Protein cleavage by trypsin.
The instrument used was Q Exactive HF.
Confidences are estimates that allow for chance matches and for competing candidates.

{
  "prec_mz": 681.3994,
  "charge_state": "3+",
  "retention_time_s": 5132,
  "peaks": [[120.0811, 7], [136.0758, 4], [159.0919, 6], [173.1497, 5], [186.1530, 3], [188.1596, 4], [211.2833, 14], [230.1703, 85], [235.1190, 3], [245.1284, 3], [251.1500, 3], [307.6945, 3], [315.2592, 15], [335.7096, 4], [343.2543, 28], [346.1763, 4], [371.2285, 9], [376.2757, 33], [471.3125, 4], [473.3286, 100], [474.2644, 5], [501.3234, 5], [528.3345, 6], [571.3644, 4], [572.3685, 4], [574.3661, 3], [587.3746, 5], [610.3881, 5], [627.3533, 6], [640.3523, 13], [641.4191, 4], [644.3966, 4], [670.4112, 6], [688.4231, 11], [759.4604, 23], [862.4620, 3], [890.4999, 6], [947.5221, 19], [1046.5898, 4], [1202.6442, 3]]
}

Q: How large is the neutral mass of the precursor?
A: The expression (m/z − 1.00728) × 3 evaluates to 2041.176 Da.

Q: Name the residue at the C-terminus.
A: Lysine, written K.

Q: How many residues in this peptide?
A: It contains 15 residues.

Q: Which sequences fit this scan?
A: [TMT6plex]-LPFTAMGVSSVIHPK[TMT6plex] [99%]

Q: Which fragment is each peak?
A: 376.28 (y1); 473.33 (y2); 610.39 (y3); 343.25 (b1); 587.37 (b3); 688.42 (b4); 759.46 (b5); 890.50 (b6); 947.52 (b7); 1046.59 (b8); 670.41 (b4-H2O); 1202.64 (b10-H2O); 315.26 (a1); 235.12 (internal-HP); 245.13 (internal-PF); 251.15 (internal-IH); 346.18 (internal-PFT); 120.08 (F immonium); 230.17 (intact tag)

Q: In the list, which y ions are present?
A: y1, y2 and y3.